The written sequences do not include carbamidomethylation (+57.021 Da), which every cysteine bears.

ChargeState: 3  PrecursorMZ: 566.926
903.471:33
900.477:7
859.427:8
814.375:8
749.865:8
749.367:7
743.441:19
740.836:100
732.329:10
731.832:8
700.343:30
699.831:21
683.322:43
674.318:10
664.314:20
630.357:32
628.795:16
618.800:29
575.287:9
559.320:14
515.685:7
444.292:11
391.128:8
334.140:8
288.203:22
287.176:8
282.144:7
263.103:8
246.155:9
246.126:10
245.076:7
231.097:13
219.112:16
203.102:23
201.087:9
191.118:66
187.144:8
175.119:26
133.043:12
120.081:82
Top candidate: AFDESSWSTDRELR
Confidence in the match: 99%
PTMs: none; Molecular formula: C72H107N21O27; Calculated monoisotopic mass: 1697.7645 Da; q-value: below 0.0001; Protein: Aldehyde dehydrogenase (FRAAL0315, Q0RTV7); Protein positions: 63-76; Order not shown by the fragments: S6-D10, R11-E12
Peak assignments:
- 740.836: y12(2+)
- 120.081: Imm-F
- 191.118: a2
- 683.322: y11(2+)
- 618.800: y10(2+)
- 175.119: y1
- 288.203: y2
- 219.112: b2
- 674.318: y11-18(2+)
- 732.329: y12-17(2+)
- 575.287: y9(2+)
- 814.375: y13(2+)
- 287.176: y4(2+)
- 334.140: b3
- 859.427: y7-17
- 731.832: y12-18(2+)
- 263.103: FD internal
- 245.076: DE internal
Likely also present: TECLADVVAR [z=2] - b2 231.097, y2 246.155, b3 391.128, y4 444.292, y5 559.320, y6 630.357, y7 743.441, y8 903.471

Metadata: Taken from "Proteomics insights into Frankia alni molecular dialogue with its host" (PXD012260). Sample species: Frankia alni ACN14a. Sample conditions: strain: ACN14a. Enzyme: trypsin. Instrument of acquisition: Q Exactive.